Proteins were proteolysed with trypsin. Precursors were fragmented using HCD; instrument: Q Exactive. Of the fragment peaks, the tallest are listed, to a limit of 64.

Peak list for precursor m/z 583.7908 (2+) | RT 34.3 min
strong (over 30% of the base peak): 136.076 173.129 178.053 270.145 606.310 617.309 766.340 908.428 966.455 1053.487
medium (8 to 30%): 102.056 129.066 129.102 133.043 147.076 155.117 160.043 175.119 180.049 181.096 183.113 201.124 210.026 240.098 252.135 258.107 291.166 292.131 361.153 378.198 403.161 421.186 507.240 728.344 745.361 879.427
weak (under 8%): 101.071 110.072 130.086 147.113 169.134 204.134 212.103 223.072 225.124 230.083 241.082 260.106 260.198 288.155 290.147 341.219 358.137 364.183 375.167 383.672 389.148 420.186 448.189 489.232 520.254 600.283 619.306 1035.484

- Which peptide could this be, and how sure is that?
  ISSLC[+57.0215]VESSGK - firm

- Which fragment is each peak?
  {"y1": 147.113, "y2": 204.134, "y3": 291.166, "y4": 378.198, "y5": 507.240, "y6": 606.310, "y7": 766.340, "y7 2+": 383.672, "y8": 879.427, "y9": 966.455, "y10": 1053.487, "b2": 201.124, "b3": 288.155, "y1-H2O": 129.102, "y1-NH3": 130.086, "y5-H2O": 489.232, "y10-H2O": 1035.484, "b2-H2O": 183.113, "b3-H2O": 270.145, "a2": 173.129, "internal-C[+57.0215]V": 260.106, "internal-SLC[+57.0215]": 361.153, "internal-C[+57.0215]VE": 389.148, "internal-SSLC[+57.0215]": 448.189, "imm E": 102.056, "imm C(cam)": 133.043}

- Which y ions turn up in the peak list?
  y1, y2, y3, y4, y5, y6, y7, y8, y9 and y10.

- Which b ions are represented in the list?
  b2 and b3.

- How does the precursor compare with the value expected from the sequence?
  That is an error of +1.8 ppm, since the calculated m/z is 583.7897.

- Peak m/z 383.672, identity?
  The identity of the m/z 383.672 peak is y7 2+: the last 7 residues (CVESSGK), charge 2+.